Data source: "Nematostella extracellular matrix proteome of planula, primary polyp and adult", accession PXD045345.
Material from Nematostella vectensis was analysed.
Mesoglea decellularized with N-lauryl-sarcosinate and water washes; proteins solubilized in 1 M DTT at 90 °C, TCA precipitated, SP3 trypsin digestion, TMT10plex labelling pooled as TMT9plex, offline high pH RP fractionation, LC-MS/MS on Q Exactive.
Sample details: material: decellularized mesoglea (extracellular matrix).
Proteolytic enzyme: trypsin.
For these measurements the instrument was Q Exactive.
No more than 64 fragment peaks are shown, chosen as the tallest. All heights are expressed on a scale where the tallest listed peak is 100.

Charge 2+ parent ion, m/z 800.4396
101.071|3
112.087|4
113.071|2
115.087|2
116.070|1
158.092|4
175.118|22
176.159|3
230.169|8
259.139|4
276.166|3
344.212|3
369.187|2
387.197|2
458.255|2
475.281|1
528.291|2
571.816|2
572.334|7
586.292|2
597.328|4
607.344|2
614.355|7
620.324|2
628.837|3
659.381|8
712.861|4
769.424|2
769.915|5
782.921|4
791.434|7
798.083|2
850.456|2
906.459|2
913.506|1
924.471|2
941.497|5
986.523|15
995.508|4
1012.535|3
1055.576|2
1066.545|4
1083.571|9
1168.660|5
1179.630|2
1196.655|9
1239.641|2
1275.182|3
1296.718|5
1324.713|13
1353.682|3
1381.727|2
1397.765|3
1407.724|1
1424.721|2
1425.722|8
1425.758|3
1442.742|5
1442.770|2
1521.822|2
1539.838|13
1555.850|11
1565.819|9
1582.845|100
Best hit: [TMT6plex]-NNRPTEAALQTR
P(correct): 0.99
PTMs: a TMT 6/10/11-plex tag on the N-terminus; Elemental formula: C63[13C]4H115N22[15N]O22; Theoretical neutral mass: 1598.8692 Da; Precursor error: -2.8 ppm; From protein: Clathrin heavy chain (NEMVEDRAFT_v1g163153, A7RVC0); Location: 573-584; Taxon: Nematostella vectensis; Measured neutral mass: 1598.865 Da; Order taken from the database: P4-E6
Matched peaks:
- imm Q, 101.071
- imm R-NH3, 112.087
- y1-NH3, 158.092
- y1, 175.118
- whole tag, 230.169
- y2-NH3, 259.139
- y2, 276.166
- b1, 344.212
- y3-NH3, 387.197
- b2, 458.255
- y10^2, 571.816
- b3-NH3, 597.328
- b3, 614.355
- y11-NH3^2, 620.324
- y11^2, 628.837
- y6, 659.381
- p-H2O^2, 791.434
- a6, 913.506
- b6-NH3, 924.471
- b6, 941.497
- y9, 986.523
- b7-NH3, 995.508
- b7, 1012.535
- a8, 1055.576
- b8-NH3, 1066.545
- b8, 1083.571
- a9, 1168.660
- b9-NH3, 1179.630
- b9, 1196.655
- y11-NH3, 1239.641
- a10, 1296.718
- b10, 1324.713
- a11, 1397.765
- b11, 1425.758